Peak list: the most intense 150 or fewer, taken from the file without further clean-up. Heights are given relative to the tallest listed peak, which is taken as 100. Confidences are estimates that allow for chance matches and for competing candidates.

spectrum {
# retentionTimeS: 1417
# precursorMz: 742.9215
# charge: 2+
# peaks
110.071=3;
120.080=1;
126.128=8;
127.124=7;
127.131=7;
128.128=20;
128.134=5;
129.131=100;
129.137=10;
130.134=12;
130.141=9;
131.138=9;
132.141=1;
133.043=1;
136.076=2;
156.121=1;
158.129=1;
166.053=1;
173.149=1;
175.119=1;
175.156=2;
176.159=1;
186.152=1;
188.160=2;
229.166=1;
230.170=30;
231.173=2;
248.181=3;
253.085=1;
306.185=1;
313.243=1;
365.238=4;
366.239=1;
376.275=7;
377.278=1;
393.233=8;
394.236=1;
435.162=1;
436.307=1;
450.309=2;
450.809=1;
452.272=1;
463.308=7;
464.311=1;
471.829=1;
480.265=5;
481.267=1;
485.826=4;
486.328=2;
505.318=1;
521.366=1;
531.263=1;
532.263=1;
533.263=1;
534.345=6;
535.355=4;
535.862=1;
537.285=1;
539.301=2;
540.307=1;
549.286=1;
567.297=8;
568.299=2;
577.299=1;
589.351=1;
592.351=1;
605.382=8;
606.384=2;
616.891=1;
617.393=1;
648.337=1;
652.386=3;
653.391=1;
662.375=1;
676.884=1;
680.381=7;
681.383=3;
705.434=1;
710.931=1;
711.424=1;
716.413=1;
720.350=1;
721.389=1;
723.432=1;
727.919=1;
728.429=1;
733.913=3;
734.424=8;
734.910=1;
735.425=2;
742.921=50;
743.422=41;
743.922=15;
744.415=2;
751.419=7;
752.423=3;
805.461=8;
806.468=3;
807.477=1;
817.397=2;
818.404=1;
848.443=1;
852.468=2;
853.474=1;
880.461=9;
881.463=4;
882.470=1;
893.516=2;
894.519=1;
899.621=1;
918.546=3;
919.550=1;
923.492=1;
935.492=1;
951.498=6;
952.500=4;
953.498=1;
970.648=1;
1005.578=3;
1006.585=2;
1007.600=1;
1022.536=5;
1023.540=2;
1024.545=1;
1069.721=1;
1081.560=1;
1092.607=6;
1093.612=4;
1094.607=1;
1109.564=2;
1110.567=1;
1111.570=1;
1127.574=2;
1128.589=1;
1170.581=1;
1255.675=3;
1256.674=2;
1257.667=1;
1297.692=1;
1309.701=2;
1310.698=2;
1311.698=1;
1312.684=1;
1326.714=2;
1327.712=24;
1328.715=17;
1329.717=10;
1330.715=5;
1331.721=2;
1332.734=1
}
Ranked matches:
1) [TMT6plex]-YSSLAEAASK[TMT6plex] (prob. 99%)
Modifications: a TMT 6/10/11-plex tag on the N-terminus and a TMT 6/10/11-plex tag on K10; Chemical formula: C60[13C]8H111N13[15N]2O21; Calculated mass: 1483.8288 Da; Mass error: -0.2 ppm; Share of listed intensity explained: 78%; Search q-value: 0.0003; Protein match: Carbonic anhydrase 1 (CA1, P00915); Protein positions: 129-138; Species: Homo sapiens; Stretches of unproven order: none
Fragment assignments: 376.275 y1, 463.308 y2, 534.345 y3, 605.382 y4, 734.424 y5, 805.461 y6, 918.546 y7, 1005.578 y8, 1092.607 y9, 393.233 b1, 480.265 b2, 567.297 b3, 680.381 b4, 751.419 b5, 880.461 b6, 951.498 b7, 1022.536 b8, 1109.564 b9, 716.413 y5-18, 549.286 b3-18, 662.375 b4-18, 365.238 a1, 452.272 a2, 539.301 a3, 652.386 a4, 852.468 a6, 733.913 precursor-18^2, 742.921 precursor^2, 136.076 immonium Y, 230.170 intact tag, 126.128 reporter, 127.124 reporter, 127.131 reporter, 128.128 reporter, 128.134 reporter, 129.131 reporter, 129.137 reporter, 130.134 reporter, 130.141 reporter, 131.138 reporter, 132.141 reporter iso1, 231.173 intact tag iso1, 366.239 a1 iso1, 377.278 y1 iso1, 394.236 b1 iso1, 464.311 y2 iso1, 481.267 b2 iso1, 540.307 a3 iso1, 568.299 b3 iso1, 606.384 y4 iso1, 653.391 a4 iso1, 681.383 b4 iso1, 735.425 y5 iso1, 743.422 precursor^2 iso1, 743.922 precursor^2 iso2, 752.423 b5 iso1, 806.468 y6 iso1, 807.477 y6 iso2, 853.474 a6 iso1, 881.463 b6 iso1, 882.470 b6 iso2, 919.550 y7 iso1, 952.500 b7 iso1, 953.498 b7 iso2, 1006.585 y8 iso1, 1023.540 b8 iso1, 1024.545 b8 iso2, 1093.612 y9 iso1, 1094.607 y9 iso2, 1110.567 b9 iso1, 1111.570 b9 iso2

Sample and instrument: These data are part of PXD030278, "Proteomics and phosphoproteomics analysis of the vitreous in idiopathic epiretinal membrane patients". Origin (species): Homo sapiens. Sample conditions: material: vitreous humor. Proteolysis was carried out with trypsin. Instrument: Orbitrap Exploris 480; fragmentation: HCD.